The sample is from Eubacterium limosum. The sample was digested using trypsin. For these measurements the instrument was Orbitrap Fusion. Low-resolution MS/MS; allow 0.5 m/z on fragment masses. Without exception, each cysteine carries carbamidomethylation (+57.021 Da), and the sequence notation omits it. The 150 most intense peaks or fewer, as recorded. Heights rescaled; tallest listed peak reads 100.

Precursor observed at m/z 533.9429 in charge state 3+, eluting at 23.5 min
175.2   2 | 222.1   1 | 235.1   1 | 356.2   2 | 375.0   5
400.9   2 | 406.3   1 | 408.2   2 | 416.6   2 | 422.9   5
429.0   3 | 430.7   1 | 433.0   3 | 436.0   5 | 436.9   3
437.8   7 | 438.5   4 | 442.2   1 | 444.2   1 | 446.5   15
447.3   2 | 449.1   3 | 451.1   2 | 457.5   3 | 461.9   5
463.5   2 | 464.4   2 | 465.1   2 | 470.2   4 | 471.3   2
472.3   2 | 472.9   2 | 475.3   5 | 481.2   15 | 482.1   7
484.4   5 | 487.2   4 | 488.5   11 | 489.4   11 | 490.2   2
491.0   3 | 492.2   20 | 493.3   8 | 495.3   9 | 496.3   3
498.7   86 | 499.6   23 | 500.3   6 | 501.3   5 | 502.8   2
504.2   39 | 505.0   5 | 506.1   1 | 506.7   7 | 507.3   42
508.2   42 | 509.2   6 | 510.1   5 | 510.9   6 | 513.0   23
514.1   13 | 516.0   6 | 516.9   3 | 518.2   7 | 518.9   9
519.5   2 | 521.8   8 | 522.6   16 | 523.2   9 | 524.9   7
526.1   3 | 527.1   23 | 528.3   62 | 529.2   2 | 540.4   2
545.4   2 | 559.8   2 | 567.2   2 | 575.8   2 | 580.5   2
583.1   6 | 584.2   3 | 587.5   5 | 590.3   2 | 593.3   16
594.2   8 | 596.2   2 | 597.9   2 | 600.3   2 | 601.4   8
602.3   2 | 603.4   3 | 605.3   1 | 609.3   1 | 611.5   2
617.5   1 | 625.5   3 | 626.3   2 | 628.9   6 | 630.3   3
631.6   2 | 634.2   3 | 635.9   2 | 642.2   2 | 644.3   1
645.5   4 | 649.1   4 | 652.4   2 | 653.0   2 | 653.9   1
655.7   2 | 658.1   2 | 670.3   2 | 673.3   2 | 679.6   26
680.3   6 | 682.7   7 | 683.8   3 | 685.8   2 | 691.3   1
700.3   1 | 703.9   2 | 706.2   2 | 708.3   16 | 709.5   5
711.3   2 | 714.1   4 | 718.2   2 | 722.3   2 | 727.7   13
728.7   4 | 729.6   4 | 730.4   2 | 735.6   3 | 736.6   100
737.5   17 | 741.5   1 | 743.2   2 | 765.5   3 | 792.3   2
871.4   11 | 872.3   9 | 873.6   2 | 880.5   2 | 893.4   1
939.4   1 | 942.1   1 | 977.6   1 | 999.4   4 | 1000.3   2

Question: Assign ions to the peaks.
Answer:
  175.2 y1
  593.3 y5
  708.3 y6
  871.4 y7
  679.6 y12²⁺
  736.6 y13²⁺
  601.4 b6
  504.2 b9²⁺
  495.3 b9-H2O²⁺
  594.2 y5 13C
  602.3 b6 13C

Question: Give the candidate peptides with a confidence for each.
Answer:
- KNTGSIKYDFAAER [very high, 99%]

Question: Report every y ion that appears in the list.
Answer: y1, y5, y6, y7, y12 and y13.